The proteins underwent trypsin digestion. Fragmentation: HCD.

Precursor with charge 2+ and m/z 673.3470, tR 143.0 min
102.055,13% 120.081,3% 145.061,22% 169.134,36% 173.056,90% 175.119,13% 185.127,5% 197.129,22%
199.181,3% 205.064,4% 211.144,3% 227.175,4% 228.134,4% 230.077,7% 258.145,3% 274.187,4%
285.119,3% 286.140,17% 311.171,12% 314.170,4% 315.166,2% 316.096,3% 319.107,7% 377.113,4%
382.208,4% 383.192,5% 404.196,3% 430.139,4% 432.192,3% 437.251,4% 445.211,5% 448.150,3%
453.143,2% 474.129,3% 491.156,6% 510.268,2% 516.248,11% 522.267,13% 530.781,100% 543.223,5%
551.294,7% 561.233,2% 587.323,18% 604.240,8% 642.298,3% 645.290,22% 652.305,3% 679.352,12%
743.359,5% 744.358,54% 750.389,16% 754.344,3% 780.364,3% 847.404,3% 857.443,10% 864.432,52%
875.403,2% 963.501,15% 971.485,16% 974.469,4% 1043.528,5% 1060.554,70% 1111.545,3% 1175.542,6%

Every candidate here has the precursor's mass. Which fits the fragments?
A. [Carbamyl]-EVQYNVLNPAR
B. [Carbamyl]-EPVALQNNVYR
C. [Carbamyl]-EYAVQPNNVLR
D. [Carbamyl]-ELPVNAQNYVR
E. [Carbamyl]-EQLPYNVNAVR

D, namely [Carbamyl]-ELPVNAQNYVR. Matched b and y fragment ions: 3 for A, 5 for B, 3 for C, 14 for D and 4 for E.

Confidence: 0.99
Peak annotations: [(102.055, "immonium E"), (145.061, "a1"), (169.134, "internal PV-CO"), (173.056, "b1"), (175.119, "y1"), (197.129, "internal PV"), (211.144, "internal LP"), (258.145, "a2"), (274.187, "y2"), (286.140, "b2"), (311.171, "internal PVN"), (382.208, "internal PVNA"), (383.192, "b3"), (437.251, "y3"), (510.268, "internal PVNAQ"), (522.267, "y9-NH3++"), (530.781, "y9++"), (551.294, "y4"), (587.323, "y10++"), (679.352, "y5"), (750.389, "y6"), (847.404, "y7-NH3"), (864.432, "y7"), (963.501, "y8"), (1043.528, "y9-NH3"), (1060.554, "y9")]